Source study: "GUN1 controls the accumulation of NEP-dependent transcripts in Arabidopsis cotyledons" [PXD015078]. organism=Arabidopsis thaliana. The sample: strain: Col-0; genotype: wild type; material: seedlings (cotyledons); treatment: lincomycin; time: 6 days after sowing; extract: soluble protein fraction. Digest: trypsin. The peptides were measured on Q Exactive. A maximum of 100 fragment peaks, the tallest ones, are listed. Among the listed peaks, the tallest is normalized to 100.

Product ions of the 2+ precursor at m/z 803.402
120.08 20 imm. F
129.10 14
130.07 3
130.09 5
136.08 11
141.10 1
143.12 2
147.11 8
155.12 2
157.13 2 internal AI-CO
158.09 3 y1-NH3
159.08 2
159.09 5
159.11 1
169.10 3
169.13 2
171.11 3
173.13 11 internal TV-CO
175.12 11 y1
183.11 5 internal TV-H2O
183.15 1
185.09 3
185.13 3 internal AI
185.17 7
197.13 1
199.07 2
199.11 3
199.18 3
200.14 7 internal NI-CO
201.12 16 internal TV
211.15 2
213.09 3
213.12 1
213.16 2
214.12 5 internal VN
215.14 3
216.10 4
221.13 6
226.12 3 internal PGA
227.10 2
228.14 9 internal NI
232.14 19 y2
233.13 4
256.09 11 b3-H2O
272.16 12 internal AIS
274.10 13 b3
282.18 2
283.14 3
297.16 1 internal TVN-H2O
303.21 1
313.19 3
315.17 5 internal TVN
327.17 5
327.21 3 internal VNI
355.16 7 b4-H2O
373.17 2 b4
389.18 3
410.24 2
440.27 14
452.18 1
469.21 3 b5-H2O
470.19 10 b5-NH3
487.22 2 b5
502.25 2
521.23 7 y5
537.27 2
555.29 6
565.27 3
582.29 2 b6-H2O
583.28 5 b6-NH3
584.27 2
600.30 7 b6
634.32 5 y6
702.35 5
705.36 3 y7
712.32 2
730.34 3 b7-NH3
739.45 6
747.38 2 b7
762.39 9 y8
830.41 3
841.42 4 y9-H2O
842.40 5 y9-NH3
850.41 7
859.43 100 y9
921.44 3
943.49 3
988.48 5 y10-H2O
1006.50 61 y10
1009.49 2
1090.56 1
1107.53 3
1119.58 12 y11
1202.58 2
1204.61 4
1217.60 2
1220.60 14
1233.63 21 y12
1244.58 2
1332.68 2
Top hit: GDTVNIFPGAISSDGR (confidence 99%)
PTMs: none
Theoretical neutral mass: 1604.7794 Da
Explained intensity: 67%
Order taken from the database: G1-T3, S12-D14